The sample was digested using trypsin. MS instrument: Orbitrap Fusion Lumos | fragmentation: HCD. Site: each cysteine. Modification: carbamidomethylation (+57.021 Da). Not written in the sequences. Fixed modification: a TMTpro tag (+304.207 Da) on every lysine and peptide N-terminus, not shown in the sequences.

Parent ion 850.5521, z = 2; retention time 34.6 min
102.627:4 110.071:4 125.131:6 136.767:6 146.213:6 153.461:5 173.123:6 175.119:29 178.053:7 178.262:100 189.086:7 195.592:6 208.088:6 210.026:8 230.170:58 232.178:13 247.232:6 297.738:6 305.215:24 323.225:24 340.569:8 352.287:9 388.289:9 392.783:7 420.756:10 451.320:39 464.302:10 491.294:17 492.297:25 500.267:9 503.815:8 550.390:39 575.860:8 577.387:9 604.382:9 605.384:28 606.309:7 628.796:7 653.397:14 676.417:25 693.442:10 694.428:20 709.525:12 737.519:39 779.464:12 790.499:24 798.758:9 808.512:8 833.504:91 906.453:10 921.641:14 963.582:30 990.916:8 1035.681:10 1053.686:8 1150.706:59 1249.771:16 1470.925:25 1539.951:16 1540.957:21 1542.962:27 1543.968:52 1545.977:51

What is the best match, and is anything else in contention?
#1 KLANDVK, probability 95%

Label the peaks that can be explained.
y1+ (451.320), y2+ (550.390), y4+ (779.464), y6+ (963.582), b1+ (737.519), b3+ (921.641), b4+ (1035.681), b5+ (1150.706), b5++ (575.860), b6+ (1249.771), a1+ (709.525), tag ion (305.215)

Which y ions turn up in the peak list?
y1, y2, y4 and y6.

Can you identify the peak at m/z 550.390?
Peak m/z 550.390 -> y2+: the last 2 residues (VK), charge 1+.

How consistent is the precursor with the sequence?
Referenced to the computed m/z of 850.5480, the error is +4.9 ppm.

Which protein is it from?
Laminin subunit alpha-2 (Lama2, Q60675), residues 1979 to 1985.